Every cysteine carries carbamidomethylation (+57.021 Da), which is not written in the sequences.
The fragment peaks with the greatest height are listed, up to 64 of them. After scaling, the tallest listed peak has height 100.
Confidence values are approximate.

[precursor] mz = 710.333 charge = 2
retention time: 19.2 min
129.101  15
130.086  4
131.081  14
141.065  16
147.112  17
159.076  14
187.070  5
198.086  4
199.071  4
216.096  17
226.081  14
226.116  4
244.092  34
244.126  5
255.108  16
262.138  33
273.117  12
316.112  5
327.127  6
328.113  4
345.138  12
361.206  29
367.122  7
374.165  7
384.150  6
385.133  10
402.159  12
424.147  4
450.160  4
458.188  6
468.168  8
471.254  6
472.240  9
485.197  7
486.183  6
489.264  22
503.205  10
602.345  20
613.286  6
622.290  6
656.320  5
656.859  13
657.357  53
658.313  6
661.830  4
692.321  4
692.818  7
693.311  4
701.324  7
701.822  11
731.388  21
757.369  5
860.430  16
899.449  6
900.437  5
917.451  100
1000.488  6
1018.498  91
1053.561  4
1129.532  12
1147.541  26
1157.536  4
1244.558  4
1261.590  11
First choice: GTNETGEELQVDK
Confidence: 0.99
Calculated mass: 1418.6525 Da
Explained intensity: 81%
Bonds covered: 11 of 12
Source protein: DNA polymerase alpha subunit B (div-1, Q21625)
Location: 291-303
Organism: Caenorhabditis elegans
Residues whose order the peaks leave open: G1-T2
Peak assignments:
mz,ion
129.101,y1-H2O
130.086,y1-NH3
131.081,a2
141.065,b2-H2O
147.112,y1
159.076,b2
187.070,internal GE
198.086,internal TN-H2O
216.096,internal TN
226.081,internal NE-H2O
244.092,internal NE
244.126,y2-H2O
255.108,b3-H2O
262.138,y2
273.117,b3
316.112,internal GEE
327.127,internal TNE-H2O
345.138,internal TNE
361.206,y3
374.165,a4
384.150,b4-H2O
385.133,b4-NH3
402.159,b4
471.254,y4-H2O
472.240,y4-NH3
485.197,b5-H2O
486.183,b5-NH3
489.264,y4
503.205,b5
602.345,y5
622.290,y11-H2O^2
701.324,parent-H2O^2
701.822,parent-NH3^2
731.388,y6
860.430,y7
899.449,y8-H2O
917.451,y8
1000.488,y9-H2O
1018.498,y9
1129.532,y10-H2O
1147.541,y10
1244.558,y11-NH3
1261.590,y11

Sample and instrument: The sample derives from Caenorhabditis elegans. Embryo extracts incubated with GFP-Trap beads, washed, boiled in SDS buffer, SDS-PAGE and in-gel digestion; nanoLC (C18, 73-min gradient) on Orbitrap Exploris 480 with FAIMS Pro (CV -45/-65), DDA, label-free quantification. Conditions of this sample: material: embryos; treatment: heat stress (26 °C); extract: GFP-Trap immunoprecipitation. Proteolysis: trypsin. Instrument and fragmentation method: Orbitrap Exploris 480, HCD.